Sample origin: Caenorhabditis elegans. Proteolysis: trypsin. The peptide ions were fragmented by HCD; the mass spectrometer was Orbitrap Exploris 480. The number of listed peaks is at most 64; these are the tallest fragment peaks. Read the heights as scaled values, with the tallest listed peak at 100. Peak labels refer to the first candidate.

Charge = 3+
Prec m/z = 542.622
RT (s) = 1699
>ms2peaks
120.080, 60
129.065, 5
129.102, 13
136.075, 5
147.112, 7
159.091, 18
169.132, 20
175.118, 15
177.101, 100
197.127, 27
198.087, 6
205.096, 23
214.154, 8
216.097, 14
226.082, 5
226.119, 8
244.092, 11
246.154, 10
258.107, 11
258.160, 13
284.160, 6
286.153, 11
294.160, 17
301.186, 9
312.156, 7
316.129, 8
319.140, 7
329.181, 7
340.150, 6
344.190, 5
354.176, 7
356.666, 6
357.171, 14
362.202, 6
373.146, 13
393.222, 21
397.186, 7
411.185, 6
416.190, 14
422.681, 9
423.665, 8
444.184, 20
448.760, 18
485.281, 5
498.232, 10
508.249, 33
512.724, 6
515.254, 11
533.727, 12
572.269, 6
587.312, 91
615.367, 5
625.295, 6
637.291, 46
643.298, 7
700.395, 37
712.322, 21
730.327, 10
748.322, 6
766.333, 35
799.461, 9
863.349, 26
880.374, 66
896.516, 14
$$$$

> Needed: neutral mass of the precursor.
In daltons, 1624.844, from (m/z − 1.00728) × 3.

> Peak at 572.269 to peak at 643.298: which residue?
Observed 71.029, residue mass 71.037, matched to alanine (A).

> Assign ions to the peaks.
y1 +K at 147.112, y3 +QS at 362.202, y5 +PQ at 587.312, y5++ at 294.160, y6 +L at 700.395, y7 +V at 799.461, y8 +P at 896.516, y8++ at 448.760, b3 +QID at 357.171, b6 +ASG at 572.269, b7 +A at 643.298, b8 +S at 730.327, y1-H2O at 129.102, y3-H2O at 344.190, b3-NH3 at 340.150, b4-NH3 at 411.185, b7-H2O at 625.295, b8-H2O at 712.322, a2 at 214.154, a3 at 329.181, internal ASG-H2O at 198.087, internal ASG at 216.097, internal SPV at 284.160, internal PQQ at 354.176

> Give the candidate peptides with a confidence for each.
QIDASGASPVLPQQSK
Confidence: 98%

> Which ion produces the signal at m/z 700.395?
m/z 700.395 corresponds to y6, i.e. the last 6 residues (LPQQSK), charge 1+.